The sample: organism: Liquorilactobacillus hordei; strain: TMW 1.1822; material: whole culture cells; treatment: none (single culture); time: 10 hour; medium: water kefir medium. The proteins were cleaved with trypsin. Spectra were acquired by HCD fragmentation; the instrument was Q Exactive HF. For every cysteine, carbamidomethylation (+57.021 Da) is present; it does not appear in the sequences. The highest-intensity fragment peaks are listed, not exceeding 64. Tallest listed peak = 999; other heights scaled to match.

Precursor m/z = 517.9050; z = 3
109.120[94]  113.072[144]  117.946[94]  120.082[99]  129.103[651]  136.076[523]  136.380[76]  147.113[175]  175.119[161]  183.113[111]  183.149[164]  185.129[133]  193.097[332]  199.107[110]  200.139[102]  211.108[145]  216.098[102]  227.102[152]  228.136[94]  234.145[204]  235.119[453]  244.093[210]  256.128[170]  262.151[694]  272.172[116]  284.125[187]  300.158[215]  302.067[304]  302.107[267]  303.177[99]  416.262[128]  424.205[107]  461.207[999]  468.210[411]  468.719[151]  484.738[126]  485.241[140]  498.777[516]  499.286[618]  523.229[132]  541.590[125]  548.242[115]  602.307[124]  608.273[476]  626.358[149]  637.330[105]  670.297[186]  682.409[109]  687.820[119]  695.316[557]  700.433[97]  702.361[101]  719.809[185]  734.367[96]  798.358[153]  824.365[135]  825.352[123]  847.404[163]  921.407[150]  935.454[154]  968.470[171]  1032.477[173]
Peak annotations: 175.119 y1 | 523.229 y5 | 670.297 y6 | 798.358 y7 | 468.210 y8^2+ | 1032.477 y9 | 719.809 y12^2+ | 228.136 b2 | 968.470 y9-CH4SO | 211.108 b2-NH3 | 200.139 a2 | 120.082 immonium F | 136.076 immonium Y
Suggested sequence: INEYPHQFSGGM(ox)R
Estimated probability: 99%
Calculated mass: 1550.6936 Da; Cleavages seen: 8 of 12; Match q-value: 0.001; Protein: Peptide ABC transporter ATP-binding protein (BSQ49_01075, A0A3S6QMV0); Location: 149-161; Taxon: Liquorilactobacillus hordei; Measured neutral mass: 1550.693 Da; Residues the ladder does not order: E3-Y4, S9-M12